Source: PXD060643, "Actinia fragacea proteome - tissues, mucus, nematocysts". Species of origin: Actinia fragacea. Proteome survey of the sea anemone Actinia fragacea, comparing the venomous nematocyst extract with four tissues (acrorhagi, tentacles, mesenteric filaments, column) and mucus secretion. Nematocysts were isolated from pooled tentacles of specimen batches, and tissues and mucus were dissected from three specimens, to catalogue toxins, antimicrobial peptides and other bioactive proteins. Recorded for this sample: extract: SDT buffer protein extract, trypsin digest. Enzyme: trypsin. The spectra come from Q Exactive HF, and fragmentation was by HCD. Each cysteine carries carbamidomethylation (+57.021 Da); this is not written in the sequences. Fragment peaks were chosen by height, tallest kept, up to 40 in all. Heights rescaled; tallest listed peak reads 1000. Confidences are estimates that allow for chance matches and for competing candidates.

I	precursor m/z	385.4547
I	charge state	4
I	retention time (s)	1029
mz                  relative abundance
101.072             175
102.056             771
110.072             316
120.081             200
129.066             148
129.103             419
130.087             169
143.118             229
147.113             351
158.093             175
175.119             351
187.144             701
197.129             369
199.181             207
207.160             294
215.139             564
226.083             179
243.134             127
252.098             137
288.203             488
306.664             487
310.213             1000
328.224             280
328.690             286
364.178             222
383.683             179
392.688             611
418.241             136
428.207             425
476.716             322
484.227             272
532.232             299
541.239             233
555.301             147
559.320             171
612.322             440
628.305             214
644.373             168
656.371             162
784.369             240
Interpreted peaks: y_1 +K 147.113, y_3 +RD 418.241, y_4 +H 555.301, y_5 +G 612.322, y_5²⁺ 306.664, y_6²⁺ +D 364.178, y_7 +G 784.369, y_7²⁺ 392.688, y_8²⁺ +A 428.207, b_2 +LT 215.139, b_3 +I 328.224, y_1-H2O 129.103, y_1-NH3 130.087, y_7-H2O²⁺ 383.683, y_9-NH3²⁺ 476.716, y_10-NH3²⁺ 541.239, b_2-H2O 197.129, b_3-H2O 310.213, a_2 187.144, internal-AG-CO 101.072, internal-AG 129.066, internal-IE 243.134, immonium E 102.056, immonium H 110.072
Putative peptide: LTIIENAGDGHRDK
Estimated confidence: 0.99
Also possible: nothing close
Calculated mass: 1537.7849 Da
Precursor mass error: +3.1 ppm
Backbone bonds with an ion: 9 of 13
Protein match: Major antigen-like (LOC116302485, A0A6P8ILG1)
Location: 1566-1579
Precursor neutral mass: 1537.790 Da
Residues the ladder does not order: L1-T2, I4-N6, R12-D13